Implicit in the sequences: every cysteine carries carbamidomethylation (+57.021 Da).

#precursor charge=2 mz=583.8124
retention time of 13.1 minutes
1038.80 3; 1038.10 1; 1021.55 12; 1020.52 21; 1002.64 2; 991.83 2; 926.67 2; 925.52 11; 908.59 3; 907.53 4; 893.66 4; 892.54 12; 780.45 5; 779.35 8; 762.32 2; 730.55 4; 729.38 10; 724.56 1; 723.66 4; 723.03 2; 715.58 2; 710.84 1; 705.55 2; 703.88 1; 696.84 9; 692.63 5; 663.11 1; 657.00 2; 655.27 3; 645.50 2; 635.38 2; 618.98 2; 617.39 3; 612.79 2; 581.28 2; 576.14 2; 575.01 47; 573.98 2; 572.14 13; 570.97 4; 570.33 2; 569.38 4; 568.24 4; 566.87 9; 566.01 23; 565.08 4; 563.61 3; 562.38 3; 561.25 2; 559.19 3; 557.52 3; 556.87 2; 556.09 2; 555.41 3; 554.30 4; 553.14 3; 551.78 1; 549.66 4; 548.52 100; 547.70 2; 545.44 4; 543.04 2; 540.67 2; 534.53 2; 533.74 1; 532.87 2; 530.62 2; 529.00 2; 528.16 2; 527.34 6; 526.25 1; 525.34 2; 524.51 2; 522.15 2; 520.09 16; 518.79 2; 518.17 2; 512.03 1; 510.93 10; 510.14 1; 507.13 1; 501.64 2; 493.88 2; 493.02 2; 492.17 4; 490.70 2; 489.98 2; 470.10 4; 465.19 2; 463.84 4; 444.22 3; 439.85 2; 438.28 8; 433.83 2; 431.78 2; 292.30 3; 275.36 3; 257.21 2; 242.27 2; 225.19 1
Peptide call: IQSDREYKK, probability 50%; or LQSDREYKK, probability 50%
Precursor neutral mass: 1165.610 Da
What each peak is, taking the likeliest candidate: b2 (242.27), y2-H2O (257.21), y3 (438.28), b4 (444.22), b8++ (510.93), y8++ (527.34), p-H2O++ (575.01), b6 (729.38), b6 M+1 (730.55), b7 (892.54), b7 M+1 (893.66), y7-H2O (907.53), y7 (925.52), y7 M+1 (926.67), b8 (1020.52), b8 M+1 (1021.55)

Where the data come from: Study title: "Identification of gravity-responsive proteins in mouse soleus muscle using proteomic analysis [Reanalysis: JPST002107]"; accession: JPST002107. Organism: Mus musculus. Enzyme: trypsin. How were the spectra acquired? On LTQ Orbitrap Elite, using CID. Fragment m/z values are accurate only to about 0.5.